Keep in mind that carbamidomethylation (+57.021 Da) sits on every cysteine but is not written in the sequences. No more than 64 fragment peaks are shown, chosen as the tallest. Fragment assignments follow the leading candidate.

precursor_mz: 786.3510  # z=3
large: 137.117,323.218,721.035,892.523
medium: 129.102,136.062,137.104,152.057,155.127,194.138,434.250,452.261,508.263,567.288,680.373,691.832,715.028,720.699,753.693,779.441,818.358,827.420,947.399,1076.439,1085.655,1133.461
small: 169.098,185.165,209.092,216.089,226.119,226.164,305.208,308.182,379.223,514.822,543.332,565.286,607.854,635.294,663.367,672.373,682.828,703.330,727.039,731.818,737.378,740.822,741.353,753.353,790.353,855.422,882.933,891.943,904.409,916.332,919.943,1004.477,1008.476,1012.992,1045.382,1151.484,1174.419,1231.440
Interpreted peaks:
- y1 +K(+8.01), 155.127
- y2 +A, 226.164
- y3 +P, 323.218
- y4 +E, 452.261
- y5 +D, 567.288
- y6 +I, 680.373
- y7 +V, 779.441
- y8 +L, 892.523
- y9(2+) +K(+8.01), 514.822
- y10 +G, 1085.655
- y10(2+), 543.332
- y11(2+) +E, 607.854
- y12(2+) +E, 672.373
- b2 +K(+8.01)G, 194.138
- b3 +N, 308.182
- b4 +A, 379.223
- b5 +E, 508.263
- b6 +G, 565.286
- y1-H2O, 137.117
- y3-H2O, 305.208
- y4-H2O, 434.250
- b9-H3PO4, 916.332
- b10-H3PO4, 1045.382
- b11-H3PO4, 1174.419
- b12-H3PO4, 1231.440
- b14-H3PO4(2+), 740.822
- b15-H3PO4(2+), 790.353
- b17-H3PO4(2+), 904.409
- prec-H3PO4(3+), 753.693
- int(PA), 169.098
Hits:
* K(+8.01)GNAEGS(+79.97)S(+79.97)DEEGK(+8.01)LVIDEPAK(+8.01) (firm)
Elemental formula: C72[13C]18H151N19[15N]6O43P2; Error: +0.5 ppm; Cleavages seen: 17 of 20; Taxon: Homo sapiens; Observed mass: 2356.031 Da

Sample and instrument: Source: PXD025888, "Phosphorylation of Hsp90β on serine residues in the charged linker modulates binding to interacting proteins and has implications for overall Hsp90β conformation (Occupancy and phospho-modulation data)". The sample was sourced from Homo sapiens. These spectra were measured on Orbitrap Fusion.